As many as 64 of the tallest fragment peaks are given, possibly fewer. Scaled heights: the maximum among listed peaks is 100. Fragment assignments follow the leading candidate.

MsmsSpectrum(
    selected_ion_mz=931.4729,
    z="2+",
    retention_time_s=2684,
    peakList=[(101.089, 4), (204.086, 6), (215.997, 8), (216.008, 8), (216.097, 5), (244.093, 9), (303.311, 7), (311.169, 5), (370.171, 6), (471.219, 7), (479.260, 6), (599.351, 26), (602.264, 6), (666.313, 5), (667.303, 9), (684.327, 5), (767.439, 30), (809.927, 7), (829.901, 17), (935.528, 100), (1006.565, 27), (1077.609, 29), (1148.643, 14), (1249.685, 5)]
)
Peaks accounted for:
935.528,y11
767.439,y9
1077.609,y13
1006.565,y12
599.351,y7
1148.643,y14
244.093,b2
809.927,y19++
471.219,internal PASNT
370.171,internal PASN
479.260,internal PAPAAA
1249.685,y15
216.097,a2
311.169,internal AAAP
Leading candidate: NEPASNTAAAPAPAPAAAAAK - 0.90
Mods: none
Precursor mass error: -0.9 ppm
Cleavages seen: 8 of 20
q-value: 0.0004
Neutral mass: 1860.931 Da

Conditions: Proteins were proteolysed with trypsin. The data come from Q Exactive HF.